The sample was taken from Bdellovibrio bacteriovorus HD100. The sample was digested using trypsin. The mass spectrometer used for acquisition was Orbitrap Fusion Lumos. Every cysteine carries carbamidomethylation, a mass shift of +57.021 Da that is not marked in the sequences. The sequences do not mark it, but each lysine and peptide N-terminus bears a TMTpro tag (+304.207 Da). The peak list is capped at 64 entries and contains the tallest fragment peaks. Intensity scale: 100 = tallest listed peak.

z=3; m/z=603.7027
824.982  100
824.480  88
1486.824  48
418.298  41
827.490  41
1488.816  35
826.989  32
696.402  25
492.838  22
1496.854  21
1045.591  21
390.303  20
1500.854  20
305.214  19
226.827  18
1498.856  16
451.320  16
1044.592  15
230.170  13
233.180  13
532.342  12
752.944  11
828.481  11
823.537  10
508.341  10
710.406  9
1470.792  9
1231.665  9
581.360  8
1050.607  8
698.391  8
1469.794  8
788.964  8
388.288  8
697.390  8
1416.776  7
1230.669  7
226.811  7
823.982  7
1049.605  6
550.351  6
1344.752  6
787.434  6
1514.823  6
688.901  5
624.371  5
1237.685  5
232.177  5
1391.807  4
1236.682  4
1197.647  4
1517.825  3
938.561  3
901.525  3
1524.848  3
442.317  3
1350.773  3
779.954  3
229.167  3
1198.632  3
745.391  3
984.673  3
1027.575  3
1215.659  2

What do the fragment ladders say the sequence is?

The precursor m/z of 603.7027 at charge 3+ translates to a neutral mass of 1808.086 Da.

y ions in order from the C-terminus, measured from water plus a proton (19.018):
y1 451.320: +432.302 = K(+304.21)
y3 984.673: +533.353 = a gap that could be K(+304.21) + T
y? 1391.807: +407.134 = a gap of unknown composition
From the end of the y ladder to the whole peptide (MH+): 417.29 = L/I with the terminal +304.21

In the b series, reading runs from the N-terminus and begins at a proton (1.007):
b1 418.298: +417.291 = L/I with the terminal +304.21
b2 581.360: +163.062 = Y
b3 710.406: +129.046 = E

The complement of y 984.673 lies 115.02 from b 710.406: D

Partial sequence: LYED<533.353>K. Any L could be I.

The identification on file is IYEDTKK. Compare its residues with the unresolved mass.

533.353 = TK(tmtpro) (calculated 533.350)
Total: 1808.087 Da calculated, 1808.086 Da from the precursor.

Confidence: 0.99
What each peak is:
418.298 b(1)+
696.402 y(6)++
492.838 y(3)++
390.303 a(1)+
305.214 whole tag
451.320 y(1)+
710.406 b(3)+
581.360 b(2)+
550.351 y(4)++
1391.807 y(6)+
442.317 y(2)++
984.673 y(3)+